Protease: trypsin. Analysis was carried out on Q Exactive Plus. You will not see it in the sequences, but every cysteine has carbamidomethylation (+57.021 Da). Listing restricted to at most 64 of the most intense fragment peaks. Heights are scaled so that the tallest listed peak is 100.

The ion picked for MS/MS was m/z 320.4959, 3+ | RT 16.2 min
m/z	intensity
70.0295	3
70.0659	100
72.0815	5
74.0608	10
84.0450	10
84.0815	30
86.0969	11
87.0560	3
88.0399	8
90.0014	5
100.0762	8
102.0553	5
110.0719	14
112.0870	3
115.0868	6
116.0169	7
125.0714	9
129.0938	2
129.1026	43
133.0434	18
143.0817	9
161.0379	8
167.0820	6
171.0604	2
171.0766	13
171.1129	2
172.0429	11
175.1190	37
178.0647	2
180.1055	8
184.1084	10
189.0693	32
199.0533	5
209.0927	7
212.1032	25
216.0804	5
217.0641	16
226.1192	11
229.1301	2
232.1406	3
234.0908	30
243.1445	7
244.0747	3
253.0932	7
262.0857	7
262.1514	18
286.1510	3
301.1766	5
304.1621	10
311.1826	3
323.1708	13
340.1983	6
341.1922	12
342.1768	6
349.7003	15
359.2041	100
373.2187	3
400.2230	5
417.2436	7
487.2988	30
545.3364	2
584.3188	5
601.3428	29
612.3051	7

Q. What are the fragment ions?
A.
- y1 +R, 175.12
- y2 +S, 262.15
- y3 +P, 359.20
- y3(2+), 180.11
- y4 +K, 487.30
- y5 +N, 601.34
- y5(2+), 301.18
- y6(2+) +P, 349.70
- y7(2+) +T, 400.22
- b2 +CT, 262.09
- y3-18, 341.19
- y3-17, 342.18
- y5-17, 584.32
- b2-18, 244.07
- a1, 133.04
- a2, 234.09
- int(PN-28), 184.11
- int(PN), 212.10
- int(NK), 243.14
- int(PNK), 340.20
- immonium P, 70.07
- immonium T, 74.06
- immonium K-17, 84.08
- immonium N, 87.06
- immonium R-17, 112.09

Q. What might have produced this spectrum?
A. CTPNKPSR
ID confidence: almost certain, 99%

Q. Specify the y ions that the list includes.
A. y1, y2, y3, y4, y5, y6 and y7.

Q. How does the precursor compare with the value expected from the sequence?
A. Theoretical m/z = 320.4958, thus error = +0.4 ppm.